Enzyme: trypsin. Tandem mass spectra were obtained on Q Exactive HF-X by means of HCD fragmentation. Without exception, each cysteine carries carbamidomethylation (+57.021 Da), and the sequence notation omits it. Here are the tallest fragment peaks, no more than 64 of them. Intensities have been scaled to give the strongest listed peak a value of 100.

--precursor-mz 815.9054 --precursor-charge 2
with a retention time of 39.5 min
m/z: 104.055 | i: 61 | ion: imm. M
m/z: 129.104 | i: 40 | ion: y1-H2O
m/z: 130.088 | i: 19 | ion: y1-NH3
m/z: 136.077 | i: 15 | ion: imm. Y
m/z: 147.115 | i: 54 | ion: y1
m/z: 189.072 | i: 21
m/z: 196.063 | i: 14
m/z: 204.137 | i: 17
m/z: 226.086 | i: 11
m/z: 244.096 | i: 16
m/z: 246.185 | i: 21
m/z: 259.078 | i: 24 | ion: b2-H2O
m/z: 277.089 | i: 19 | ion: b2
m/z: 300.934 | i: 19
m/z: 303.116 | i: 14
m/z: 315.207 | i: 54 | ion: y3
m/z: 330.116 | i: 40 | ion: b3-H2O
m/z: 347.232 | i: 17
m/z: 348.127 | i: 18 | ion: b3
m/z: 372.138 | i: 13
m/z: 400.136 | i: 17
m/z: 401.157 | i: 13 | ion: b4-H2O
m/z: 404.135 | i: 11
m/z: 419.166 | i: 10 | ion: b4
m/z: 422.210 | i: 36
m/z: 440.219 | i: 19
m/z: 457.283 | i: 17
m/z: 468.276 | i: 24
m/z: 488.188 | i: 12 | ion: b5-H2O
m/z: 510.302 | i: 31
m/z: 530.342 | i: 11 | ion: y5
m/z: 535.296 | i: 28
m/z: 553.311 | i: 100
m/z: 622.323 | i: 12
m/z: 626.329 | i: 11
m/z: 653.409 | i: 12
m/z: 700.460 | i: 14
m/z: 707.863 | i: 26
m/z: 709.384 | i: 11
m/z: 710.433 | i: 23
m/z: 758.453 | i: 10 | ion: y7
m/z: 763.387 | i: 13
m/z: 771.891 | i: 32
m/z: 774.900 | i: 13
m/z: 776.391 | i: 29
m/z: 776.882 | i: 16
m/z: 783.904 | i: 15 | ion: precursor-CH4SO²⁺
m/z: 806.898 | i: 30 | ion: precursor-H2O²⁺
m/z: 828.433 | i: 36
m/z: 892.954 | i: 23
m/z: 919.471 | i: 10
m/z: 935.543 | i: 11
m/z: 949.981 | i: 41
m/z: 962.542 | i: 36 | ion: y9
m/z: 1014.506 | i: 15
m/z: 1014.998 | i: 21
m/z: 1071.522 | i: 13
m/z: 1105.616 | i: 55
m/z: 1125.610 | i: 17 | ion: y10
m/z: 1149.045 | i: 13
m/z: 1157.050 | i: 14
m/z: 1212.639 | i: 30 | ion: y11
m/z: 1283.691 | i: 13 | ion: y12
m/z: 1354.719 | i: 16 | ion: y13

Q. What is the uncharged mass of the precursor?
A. Taking the proton mass 1.00728 off the m/z and then multiplying by 2 gives 1629.796 Da.

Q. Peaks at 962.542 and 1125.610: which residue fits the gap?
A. The residue matching the gap of 163.068 is tyrosine (Y), residue mass 163.063.

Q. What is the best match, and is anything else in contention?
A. EM(ox)AASYGFDISKPAK (confident)

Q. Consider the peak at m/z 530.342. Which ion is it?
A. The peak at m/z 530.342 is the ion y5, which here means the last 5 residues (SKPAK), charge 1+.

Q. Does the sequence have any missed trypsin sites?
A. Zero missed sites.

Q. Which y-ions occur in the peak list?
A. y1, y3, y5, y7, y9, y10, y11, y12 and y13.